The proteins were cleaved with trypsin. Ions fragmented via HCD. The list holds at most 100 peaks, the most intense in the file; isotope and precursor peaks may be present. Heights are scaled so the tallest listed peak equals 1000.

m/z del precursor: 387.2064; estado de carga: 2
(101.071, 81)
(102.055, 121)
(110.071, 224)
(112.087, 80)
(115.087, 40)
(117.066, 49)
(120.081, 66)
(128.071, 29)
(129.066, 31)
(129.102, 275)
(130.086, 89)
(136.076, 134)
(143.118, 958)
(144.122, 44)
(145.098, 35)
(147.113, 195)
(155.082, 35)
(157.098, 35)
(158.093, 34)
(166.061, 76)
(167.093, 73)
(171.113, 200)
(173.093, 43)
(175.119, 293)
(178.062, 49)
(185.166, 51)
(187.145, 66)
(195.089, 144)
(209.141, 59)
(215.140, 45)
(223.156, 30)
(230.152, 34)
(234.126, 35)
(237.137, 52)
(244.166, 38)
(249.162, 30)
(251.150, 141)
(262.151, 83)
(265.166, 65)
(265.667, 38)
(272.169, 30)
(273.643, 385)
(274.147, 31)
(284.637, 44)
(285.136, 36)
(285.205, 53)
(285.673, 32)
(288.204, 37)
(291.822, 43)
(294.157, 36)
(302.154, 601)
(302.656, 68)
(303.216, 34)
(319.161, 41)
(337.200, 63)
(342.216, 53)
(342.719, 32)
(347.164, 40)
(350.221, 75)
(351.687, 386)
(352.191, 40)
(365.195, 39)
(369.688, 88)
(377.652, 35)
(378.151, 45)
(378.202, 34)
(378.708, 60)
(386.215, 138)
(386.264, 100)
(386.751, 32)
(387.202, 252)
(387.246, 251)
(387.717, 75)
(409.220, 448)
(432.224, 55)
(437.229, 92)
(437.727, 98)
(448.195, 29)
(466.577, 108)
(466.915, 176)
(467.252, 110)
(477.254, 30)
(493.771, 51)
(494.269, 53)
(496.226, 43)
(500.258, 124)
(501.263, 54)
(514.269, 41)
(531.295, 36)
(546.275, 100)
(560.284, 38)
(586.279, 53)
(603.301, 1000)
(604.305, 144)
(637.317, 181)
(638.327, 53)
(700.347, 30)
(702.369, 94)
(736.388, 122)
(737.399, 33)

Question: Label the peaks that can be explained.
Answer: 175.119 (y1) | 262.151 (y2) | 409.220 (y3) | 546.275 (y4) | 273.643 (y4(2+)) | 603.301 (y5) | 302.154 (y5(2+)) | 702.369 (y6) | 351.687 (y6(2+)) | 171.113 (b2) | 365.195 (b4) | 158.093 (y1-NH3) | 586.279 (y5-NH3) | 143.118 (a2) | 337.200 (a4) | 378.202 (parent-H2O(2+)) | 129.102 (int VG-CO) | 157.098 (int VG) | 167.093 (int GH-CO) | 195.089 (int GH) | 285.136 (int HF) | 294.157 (int VGH) | 110.071 (immonium H) | 112.087 (immonium R-NH3) | 120.081 (immonium F) | 144.122 (a2 13C) | 274.147 (y4(2+) 13C) | 302.656 (y5(2+) 13C) | 352.191 (y6(2+) 13C) | 604.305 (y5 13C)

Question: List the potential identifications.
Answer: AVGHFSR 0.99